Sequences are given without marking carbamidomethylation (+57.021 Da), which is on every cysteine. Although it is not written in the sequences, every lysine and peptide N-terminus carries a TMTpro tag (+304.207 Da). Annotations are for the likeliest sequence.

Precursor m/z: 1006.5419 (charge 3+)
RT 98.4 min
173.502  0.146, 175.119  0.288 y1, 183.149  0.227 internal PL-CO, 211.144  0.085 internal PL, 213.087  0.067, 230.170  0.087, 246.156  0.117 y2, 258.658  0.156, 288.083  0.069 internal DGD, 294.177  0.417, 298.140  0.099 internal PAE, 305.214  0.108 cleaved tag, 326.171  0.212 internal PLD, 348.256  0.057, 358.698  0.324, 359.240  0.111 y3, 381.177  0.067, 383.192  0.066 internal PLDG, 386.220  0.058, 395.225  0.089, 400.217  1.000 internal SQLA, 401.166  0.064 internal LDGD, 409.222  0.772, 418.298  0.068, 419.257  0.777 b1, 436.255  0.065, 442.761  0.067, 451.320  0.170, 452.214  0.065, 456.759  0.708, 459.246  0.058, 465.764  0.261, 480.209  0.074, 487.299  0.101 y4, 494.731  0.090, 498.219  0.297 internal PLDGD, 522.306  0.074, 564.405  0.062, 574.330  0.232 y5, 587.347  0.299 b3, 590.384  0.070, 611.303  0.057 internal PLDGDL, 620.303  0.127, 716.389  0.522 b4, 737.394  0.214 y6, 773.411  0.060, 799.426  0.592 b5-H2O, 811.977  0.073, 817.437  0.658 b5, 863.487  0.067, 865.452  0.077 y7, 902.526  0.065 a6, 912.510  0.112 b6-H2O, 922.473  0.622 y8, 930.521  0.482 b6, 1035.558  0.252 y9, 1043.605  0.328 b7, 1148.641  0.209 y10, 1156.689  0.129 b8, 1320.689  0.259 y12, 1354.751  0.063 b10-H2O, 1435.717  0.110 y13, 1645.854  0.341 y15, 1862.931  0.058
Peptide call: NPAETLLLSEPLDGDLLGQYSQLAR, probability 99%
PTMs: only the fixed ones
Formula: C127[13C]7H218N32[15N]2O44
Calculated monoisotopic mass: 3016.6042 Da
Intensity explained: 67%
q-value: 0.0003
From protein: Deaminated glutathione amidase (Nit1, Q7TQ94)
Neutral mass: 3016.604 Da
Order not shown by the fragments: P2-A3, S9-E10, P11-L12, G14-D15

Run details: organism=Rattus norvegicus. The peptides come from proteins digested with trypsin. Fragmentation was carried out by HCD, with Orbitrap Fusion as the instrument.